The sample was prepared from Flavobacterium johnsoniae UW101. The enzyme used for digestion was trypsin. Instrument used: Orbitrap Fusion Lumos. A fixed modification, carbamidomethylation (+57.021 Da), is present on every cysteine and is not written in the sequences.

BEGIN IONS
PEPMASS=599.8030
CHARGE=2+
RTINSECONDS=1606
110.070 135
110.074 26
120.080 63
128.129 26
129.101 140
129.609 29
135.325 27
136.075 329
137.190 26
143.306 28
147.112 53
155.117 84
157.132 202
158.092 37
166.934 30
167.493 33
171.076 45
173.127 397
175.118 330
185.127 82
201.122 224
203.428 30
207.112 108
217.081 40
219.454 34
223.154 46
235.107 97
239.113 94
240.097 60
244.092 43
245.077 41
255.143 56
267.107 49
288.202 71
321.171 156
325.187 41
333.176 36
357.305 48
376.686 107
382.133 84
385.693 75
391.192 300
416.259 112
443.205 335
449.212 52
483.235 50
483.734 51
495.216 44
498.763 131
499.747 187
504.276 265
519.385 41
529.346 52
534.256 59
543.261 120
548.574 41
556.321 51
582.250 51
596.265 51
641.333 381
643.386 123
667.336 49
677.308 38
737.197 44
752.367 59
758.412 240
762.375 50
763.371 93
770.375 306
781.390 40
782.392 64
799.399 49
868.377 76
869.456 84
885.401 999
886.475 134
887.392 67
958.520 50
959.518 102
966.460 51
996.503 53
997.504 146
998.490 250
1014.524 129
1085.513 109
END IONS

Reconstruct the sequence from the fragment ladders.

Precursor m/z 599.8030, charge 2+, neutral mass 1197.591 Da.

y series, reading in from the C-terminus, initial value water plus a proton (19.018):
y1 175.118: +156.100 = R
y3 391.192: +216.074 = tentatively D + T, or E + S, order unknown
y4 504.276: +113.084 = L/I
y5 641.333: +137.057 = H
y6 770.375: +129.042 = E
y7 885.401: +115.026 = tentatively D
y8 998.490: +113.089 = L/I
y9 1085.513: +87.023 = S
MH+ minus the last y ion: 113.09 = L/I

Partial sequence: LSL<115.026>EHL<216.074>R. Each L may be isoleucine.

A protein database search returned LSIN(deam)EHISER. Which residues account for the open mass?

115.026 = N(deam) (calculated 115.027)
216.074 = SE (calculated 216.075)
Its calculated mass is 1197.599 Da, and the precursor gives 1197.591.

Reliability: 99%
Explained peaks: 175.118 y1 | 391.192 y3 | 504.276 y4 | 641.333 y5 | 321.171 y5(2+) | 770.375 y6 | 385.693 y6(2+) | 885.401 y7 | 443.205 y7(2+) | 998.490 y8 | 499.747 y8(2+) | 1085.513 y9 | 543.261 y9(2+) | 201.122 b2 | 158.092 y1-NH3 | 752.367 y6-H2O | 376.686 y6-H2O(2+) | 868.377 y7-NH3 | 534.256 y9-H2O(2+) | 173.127 a2 | 217.081 int(SE) | 239.113 int(EH-CO) | 245.077 int(N(deam)E) | 267.107 int(EH) | 382.133 int(N(deam)EH) | 495.216 int(IN(deam)EH) | 110.070 Imm-H